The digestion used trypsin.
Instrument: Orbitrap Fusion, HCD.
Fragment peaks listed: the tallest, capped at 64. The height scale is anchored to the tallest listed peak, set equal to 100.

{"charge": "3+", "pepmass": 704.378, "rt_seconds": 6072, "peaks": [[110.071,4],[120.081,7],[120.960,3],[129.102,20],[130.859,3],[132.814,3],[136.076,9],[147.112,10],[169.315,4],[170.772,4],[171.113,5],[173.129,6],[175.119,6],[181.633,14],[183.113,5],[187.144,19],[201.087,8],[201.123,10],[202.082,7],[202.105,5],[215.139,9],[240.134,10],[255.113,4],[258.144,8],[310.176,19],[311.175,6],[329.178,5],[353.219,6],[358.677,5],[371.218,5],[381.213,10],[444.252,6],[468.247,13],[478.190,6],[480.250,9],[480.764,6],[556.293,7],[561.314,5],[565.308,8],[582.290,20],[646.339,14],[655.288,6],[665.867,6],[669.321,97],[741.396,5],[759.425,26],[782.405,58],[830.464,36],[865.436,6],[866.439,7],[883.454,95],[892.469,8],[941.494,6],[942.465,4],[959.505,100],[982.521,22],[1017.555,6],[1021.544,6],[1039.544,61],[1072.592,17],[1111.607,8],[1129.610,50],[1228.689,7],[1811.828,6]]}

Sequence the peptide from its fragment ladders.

Precursor neutral mass is 2110.112 Da (m/z 704.378, charge state 3+).

The y ladder begins at 19.018 (water plus a proton) and is read from the C-terminus:
y1 147.112: +128.094 = K
y2 310.176: +163.064 = Y
y3 381.213: +71.037 = A
y4 468.247: +87.034 = S
y5 582.290: +114.043 = N
y6 669.321: +87.031 = S
y7 782.405: +113.084 = L/I
y8 883.454: +101.049 = T
y9 982.521: +99.067 = V
y10 1039.544: +57.023 = G
MH+ - last y ion: 1071.58 = unidentified residues

b series, reading in from the N-terminus, initial value a proton (1.007):
b? 646.339: +645.332 = unidentified residues
b? 759.425: +113.086 = L/I
b? 830.464: +71.039 = A
b? 959.505: +129.041 = E
b? 1072.592: +113.087 = L/I
b? 1129.610: +57.018 = G
b? 1228.689: +99.079 = V

Sequence with mass gaps: [645.332]LAELGVTLSNSAYK. L stands for leucine or isoleucine, which have the same mass.

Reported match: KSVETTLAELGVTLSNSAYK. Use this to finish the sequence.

645.332 = KSVETT (calculated 645.333)
Its calculated mass is 2110.116 Da, and the precursor gives 2110.112.

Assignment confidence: 99%
Labelled peaks:
- 129.102: y(1)-H2O+
- 136.076: immonium Y
- 147.112: y(1)+
- 171.113: internal-LG
- 173.129: internal-VT-CO
- 183.113: internal-VT-H2O
- 187.144: internal-TL-CO
- 201.087: internal-AE
- 201.123: internal-VT
- 202.082: internal-SN
- 215.139: internal-TL
- 240.134: internal-GVT-H2O
- 258.144: internal-GVT
- 310.176: y(2)+
- 381.213: y(3)+
- 468.247: y(4)+
- 565.308: b(11)++
- 582.290: y(5)+
- 646.339: b(6)+
- 669.321: y(6)+
- 759.425: b(7)+
- 782.405: y(7)+
- 830.464: b(8)+
- 865.436: y(8)-H2O+
- 866.439: y(8)-H2O+ isotope
- 883.454: y(8)+
- 892.469: b(18)-H2O++
- 941.494: b(9)-H2O+
- 959.505: b(9)+
- 982.521: y(9)+
- 1039.544: y(10)+
- 1072.592: b(10)+
- 1111.607: b(11)-H2O+
- 1129.610: b(11)+
- 1228.689: b(12)+